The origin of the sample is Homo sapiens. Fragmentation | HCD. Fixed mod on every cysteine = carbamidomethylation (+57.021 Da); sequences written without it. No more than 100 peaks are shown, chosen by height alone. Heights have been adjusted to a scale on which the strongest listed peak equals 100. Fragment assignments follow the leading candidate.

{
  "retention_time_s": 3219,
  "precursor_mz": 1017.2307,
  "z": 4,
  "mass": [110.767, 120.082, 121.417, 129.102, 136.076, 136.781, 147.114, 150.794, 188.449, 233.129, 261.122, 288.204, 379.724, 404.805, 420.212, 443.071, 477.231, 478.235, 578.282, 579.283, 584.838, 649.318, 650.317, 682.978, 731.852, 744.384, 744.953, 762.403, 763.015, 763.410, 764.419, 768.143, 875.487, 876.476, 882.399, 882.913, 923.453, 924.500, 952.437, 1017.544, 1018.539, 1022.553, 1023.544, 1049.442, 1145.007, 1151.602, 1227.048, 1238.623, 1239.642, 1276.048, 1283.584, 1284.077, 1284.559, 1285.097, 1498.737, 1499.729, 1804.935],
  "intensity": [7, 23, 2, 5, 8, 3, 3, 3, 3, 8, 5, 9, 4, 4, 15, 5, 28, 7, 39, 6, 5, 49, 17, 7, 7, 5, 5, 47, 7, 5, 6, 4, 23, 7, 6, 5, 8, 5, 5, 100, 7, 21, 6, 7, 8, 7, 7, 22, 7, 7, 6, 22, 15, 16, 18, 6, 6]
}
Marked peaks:
imm. F	120.082
y_1-H2O	129.102
imm. Y	136.076
y_1	147.114
internal-PY-CO	233.129
internal-PY	261.122
y_4	420.212
y_5	477.231
y_5 M+1	478.235
y_6	578.282
y_6 M+1	579.283
y_7	649.318
y_7 M+1	650.317
y_8-H2O	744.384
y_8	762.403
y_8 M+1	763.410
y_9	875.487
y_10	1022.553
y_11	1151.602
y_12	1238.623
y_14	1498.737
y_14 M+1	1499.729
Proposed peptides:
- [+43.0058]-NTTSKPSHLVDAHTAEVNCLSFN[+0.9840]PYSEFILATGSADK, probability 0.40
- [+43.0058]-NTTSKPSHLVDAHTAEVN[+0.9840]CLSFNPYSEFILATGSADK, probability 0.30
- [+43.0058]-NTTSKPSHLVDAHTAEVNCLSFNPYSEFILATGSADK picked at isotope +1, probability 0.10
- [+43.0058]-N[+0.9840]TTSKPSHLVDAHTAEVNCLSFNPYSEFILATGSADK, probability 0.05
Protein's organism: Homo sapiens | Neutral mass: 4064.894 Da